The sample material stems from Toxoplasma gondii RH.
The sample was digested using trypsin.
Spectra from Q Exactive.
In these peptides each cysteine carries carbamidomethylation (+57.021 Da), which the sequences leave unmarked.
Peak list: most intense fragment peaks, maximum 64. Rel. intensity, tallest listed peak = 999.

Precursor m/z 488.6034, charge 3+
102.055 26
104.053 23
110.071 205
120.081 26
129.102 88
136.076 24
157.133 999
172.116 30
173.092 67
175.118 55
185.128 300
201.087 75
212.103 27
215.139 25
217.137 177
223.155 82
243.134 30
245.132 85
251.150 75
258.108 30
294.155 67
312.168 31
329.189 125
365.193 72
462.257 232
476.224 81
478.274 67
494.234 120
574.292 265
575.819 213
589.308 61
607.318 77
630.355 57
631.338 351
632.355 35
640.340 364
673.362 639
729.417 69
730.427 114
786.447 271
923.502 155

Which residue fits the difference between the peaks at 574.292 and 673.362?
Difference 99.070, in line with valine (V) (residue mass 99.068).

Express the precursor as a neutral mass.
M = (m/z − 1.00728) × 3 = 1462.788 Da.

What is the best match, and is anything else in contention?
ALEAGVHIVSGTPGR
Reliability: confident

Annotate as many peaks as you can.
175.118: y1, 329.189: y3, 574.292: y6, 673.362: y7, 786.447: y8, 923.502: y9, 462.257: y9²⁺, 575.819: y12²⁺, 640.340: y13²⁺, 185.128: b2, 312.168: y3-NH3, 631.338: y13-H2O²⁺, 157.133: a2, 173.092: internal EA-CO, 201.087: internal EA, 215.139: internal LE-CO, 223.155: internal HI-CO, 243.134: internal LE, 251.150: internal HI, 258.108: internal EAG, 294.155: internal GVH, 365.193: internal AGVH, 102.055: imm(E), 110.071: imm(H)

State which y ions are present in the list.
y1, y3, y6, y7, y8, y9, y12 and y13.